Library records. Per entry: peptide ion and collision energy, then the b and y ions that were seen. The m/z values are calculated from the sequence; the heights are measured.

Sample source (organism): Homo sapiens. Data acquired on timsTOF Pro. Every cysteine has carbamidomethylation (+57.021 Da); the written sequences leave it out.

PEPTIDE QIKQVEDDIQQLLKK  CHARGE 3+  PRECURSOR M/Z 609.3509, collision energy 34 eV
275.208(44) [y(2)]
370.245(93) [b(3)]
388.292(67) [y(3)]
493.306(100) [y(8)^2]
498.303(49) [b(4)]
501.376(59) [y(4)]
597.372(51) [b(5)]
629.434(58) [y(5)]
663.338(77) [b(11)^2]
664.875(52) [y(11)^2]
757.493(39) [y(6)]
870.577(39) [y(7)]
956.468(58) [b(8)]
985.604(24) [y(8)]
1100.631(32) [y(9)]

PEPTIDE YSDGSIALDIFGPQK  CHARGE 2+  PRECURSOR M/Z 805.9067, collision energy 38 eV
366.130(43) [b(3)]
429.246(92) [y(4)]
576.314(100) [y(5)]
623.267(68) [b(6)]
689.398(51) [y(6)]
694.304(40) [b(7)]
804.425(59) [y(7)]
917.509(55) [y(8)]
988.546(39) [y(9)]
1101.630(36) [y(10)]
1182.568(22) [b(11)]
1245.684(61) [y(12)]

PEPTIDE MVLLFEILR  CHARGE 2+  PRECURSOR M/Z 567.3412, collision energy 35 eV
401.287(46) [y(3)]
530.330(92) [y(4)]
677.398(100) [y(5)]
790.482(52) [y(6)]
903.566(74) [y(7)]
1002.635(37) [y(8)]

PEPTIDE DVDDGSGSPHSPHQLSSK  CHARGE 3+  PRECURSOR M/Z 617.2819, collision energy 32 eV
330.130(65) [b(3)]
527.707(6) [b(11)^2]
559.291(73) [y(10)^2]
631.318(100) [y(12)^2]
674.834(38) [y(13)^2]
699.378(28) [y(6)]
703.345(25) [y(14)^2]
760.858(38) [y(15)^2]
818.372(61) [y(16)^2]
883.463(56) [y(8)]
1020.522(22) [y(9)]

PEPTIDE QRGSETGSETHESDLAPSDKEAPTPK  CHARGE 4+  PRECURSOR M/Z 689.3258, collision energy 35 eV
244.166(61) [y(2)]
513.303(37) [y(5)]
535.280(92) [y(10)^2]
558.263(31) [b(5)]
585.760(76) [b(11)^2]
642.346(39) [y(6)]
650.282(64) [b(12)^2]
693.798(7) [b(13)^2]
751.311(54) [b(14)^2]
770.441(100) [y(7)]
792.891(56) [y(15)^2]
803.364(36) [b(8)]
807.853(71) [b(15)^2]
843.372(37) [b(16)^2]
861.421(99) [y(16)^2]
885.468(47) [y(8)]
932.407(51) [b(9)]
972.500(64) [y(9)]
992.928(66) [b(19)^2]
1033.454(45) [b(10)]
1056.975(7) [b(20)^2]
1069.552(53) [y(10)]
1313.615(7) [y(25)^2]

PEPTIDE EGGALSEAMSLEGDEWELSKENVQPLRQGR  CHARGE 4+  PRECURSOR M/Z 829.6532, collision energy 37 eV
244.093(80) [b(3)]
315.130(66) [b(4)]
428.214(39) [b(5)]
515.246(41) [b(6)]
644.289(63) [b(7)]
715.326(55) [b(8)]
762.934(66) [y(13)^2]
920.495(43) [y(15)^2]
1071.040(68) [y(18)^2]
1135.562(100) [y(19)^2]
1192.104(58) [y(20)^2]
1235.620(45) [y(21)^2]

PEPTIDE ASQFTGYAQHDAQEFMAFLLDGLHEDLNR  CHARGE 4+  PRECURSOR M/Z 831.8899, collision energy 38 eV
259.140(83) [y(4)^2]
392.191(93) [y(6)^2]
402.246(64) [y(3)]
434.203(54) [b(4)]
477.244(100) [y(8)^2]
517.273(55) [y(4)]
534.757(38) [y(9)^2]
535.251(58) [b(5)]
591.299(78) [y(10)^2]
646.315(44) [y(5)]
647.841(95) [y(11)^2]
721.375(47) [y(12)^2]
755.336(73) [b(7)]
756.894(63) [y(13)^2]
783.374(47) [y(6)]
895.948(55) [y(15)^2]
953.480(42) [y(8)]
960.470(99) [y(16)^2]
1068.507(39) [y(9)]
1117.531(47) [y(19)^2]
1181.591(41) [y(10)]
1186.060(37) [y(20)^2]
1186.536(71) [b(21)^2]
1441.743(18) [y(12)]

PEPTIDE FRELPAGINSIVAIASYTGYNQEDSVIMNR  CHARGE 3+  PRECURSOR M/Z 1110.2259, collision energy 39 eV
420.202(67) [y(3)]
499.775(59) [b(9)^2]
533.286(100) [y(4)]
546.303(27) [b(4)]
643.356(40) [b(5)]
684.885(76) [b(13)^2]
714.393(53) [b(6)]
719.387(25) [y(6)]
741.427(47) [b(14)^2]
763.849(41) [y(13)^2]
776.946(39) [b(15)^2]
820.462(44) [b(16)^2]
834.414(24) [y(7)]
845.380(42) [y(14)^2]
884.499(32) [b(8)]
952.517(20) [b(18)^2]
980.957(48) [y(17)^2]
981.028(35) [b(19)^2]
1198.658(20) [b(11)]
1205.558(10) [y(10)]
1305.645(67) [b(24)^2]
1349.161(42) [b(25)^2]
1425.643(45) [y(12)]
1455.238(43) [b(27)^2]
1526.690(28) [y(13)]

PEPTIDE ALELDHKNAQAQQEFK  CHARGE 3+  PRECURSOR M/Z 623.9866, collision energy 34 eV
294.181(64) [y(2)]
314.171(8) [b(3)]
423.224(51) [y(3)]
551.282(61) [y(4)]
596.309(48) [y(10)^2]
660.339(64) [b(12)^2]
664.839(100) [y(11)^2]
679.341(38) [y(5)]
722.352(74) [y(12)^2]
750.378(88) [y(6)]
778.894(68) [y(13)^2]
788.889(45) [b(14)^2]
807.436(92) [b(7)]
843.416(91) [y(14)^2]
878.437(77) [y(7)]
899.958(61) [y(15)^2]
921.479(44) [b(8)]
992.516(54) [b(9)]
1063.517(48) [y(9)]
1191.612(47) [y(10)]

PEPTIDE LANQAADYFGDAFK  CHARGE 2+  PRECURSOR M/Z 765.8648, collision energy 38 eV
299.171(100) [b(3)]
427.230(56) [b(4)]
480.245(81) [y(4)]
498.267(9) [b(5)]
537.267(35) [y(5)]
684.331(46) [b(7)]
684.335(57) [y(6)]
847.394(50) [b(8)]
847.398(76) [y(7)]
962.425(47) [y(8)]
1033.463(44) [y(9)]
1104.500(45) [y(10)]
1166.511(17) [b(11)]
1232.558(20) [y(11)]

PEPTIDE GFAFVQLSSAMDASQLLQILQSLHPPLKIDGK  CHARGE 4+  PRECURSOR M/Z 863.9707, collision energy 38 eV
276.134(52) [b(3)]
423.203(25) [b(4)]
502.798(69) [y(9)^2]
522.271(52) [b(5)]
602.856(61) [y(11)^2]
650.330(43) [b(6)]
666.885(57) [y(12)^2]
723.427(69) [y(13)^2]
763.414(100) [b(7)]
770.477(43) [y(7)]
779.969(71) [y(14)^2]
843.999(92) [y(15)^2]
850.446(43) [b(8)]
867.530(45) [y(8)]
900.541(34) [y(16)^2]
937.478(38) [b(9)]
957.083(71) [y(17)^2]
1004.589(46) [y(9)]
1064.628(66) [y(19)^2]
1100.147(66) [y(20)^2]
1117.673(42) [y(10)]
1157.660(52) [y(21)^2]
1204.705(34) [y(11)]
1332.763(45) [y(12)]
1345.731(52) [y(25)^2]

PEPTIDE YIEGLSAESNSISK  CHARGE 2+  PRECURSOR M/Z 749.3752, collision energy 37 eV
277.155(46) [b(2)]
406.197(42) [b(3)]
434.261(100) [y(4)]
463.219(16) [b(4)]
548.304(31) [y(5)]
576.303(34) [b(5)]
635.336(68) [y(6)]
663.335(35) [b(6)]
764.378(42) [y(7)]
835.416(56) [y(8)]
863.415(50) [b(8)]
922.448(86) [y(9)]
1035.532(39) [y(10)]
1064.490(48) [b(10)]
1092.553(64) [y(11)]
1221.596(72) [y(12)]

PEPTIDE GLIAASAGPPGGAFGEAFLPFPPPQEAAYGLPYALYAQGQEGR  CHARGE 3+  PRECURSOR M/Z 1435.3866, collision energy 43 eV
355.234(32) [b(4)]
361.183(38) [y(3)]
426.271(10) [b(5)]
546.263(100) [y(5)]
584.340(80) [b(7)]
738.414(48) [b(9)]
745.359(72) [y(7)]
878.936(54) [y(16)^2]
908.422(68) [y(8)]
1021.506(46) [y(9)]
1188.585(38) [y(22)^2]

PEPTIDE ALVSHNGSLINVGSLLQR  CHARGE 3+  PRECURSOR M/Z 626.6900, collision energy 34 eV
303.178(66) [y(2)]
386.737(5) [y(7)^2]
508.288(37) [b(5)]
529.346(45) [y(4)]
600.359(34) [y(11)^2]
616.378(20) [y(5)]
673.399(100) [y(6)]
772.468(55) [y(7)]
886.510(34) [y(8)]
999.595(38) [y(9)]